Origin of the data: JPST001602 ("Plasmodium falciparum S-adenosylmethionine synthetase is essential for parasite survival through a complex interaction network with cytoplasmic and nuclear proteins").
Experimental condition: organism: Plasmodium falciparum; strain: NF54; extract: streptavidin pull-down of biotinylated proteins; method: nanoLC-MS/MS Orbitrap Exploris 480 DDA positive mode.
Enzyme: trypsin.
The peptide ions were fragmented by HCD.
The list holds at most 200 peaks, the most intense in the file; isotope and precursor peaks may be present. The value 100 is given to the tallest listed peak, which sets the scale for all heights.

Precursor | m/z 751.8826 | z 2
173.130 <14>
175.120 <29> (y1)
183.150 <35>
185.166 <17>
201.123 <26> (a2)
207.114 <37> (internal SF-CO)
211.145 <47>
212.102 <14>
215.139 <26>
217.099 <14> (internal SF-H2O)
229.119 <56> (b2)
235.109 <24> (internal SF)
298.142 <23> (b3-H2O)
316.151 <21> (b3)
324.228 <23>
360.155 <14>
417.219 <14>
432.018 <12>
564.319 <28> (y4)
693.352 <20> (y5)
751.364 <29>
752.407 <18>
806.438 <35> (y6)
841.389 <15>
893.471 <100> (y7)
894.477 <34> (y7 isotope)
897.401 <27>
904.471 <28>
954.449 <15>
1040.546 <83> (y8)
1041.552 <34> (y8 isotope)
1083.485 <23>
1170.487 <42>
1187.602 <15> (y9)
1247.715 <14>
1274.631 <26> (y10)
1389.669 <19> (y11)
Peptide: LDSFFSLEFLER
How sure: 99%
Formula: C71H103N15O21
Theoretical neutral mass: 1501.7453 Da
Error: +3.6 ppm
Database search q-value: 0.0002
Observed mass: 1501.751 Da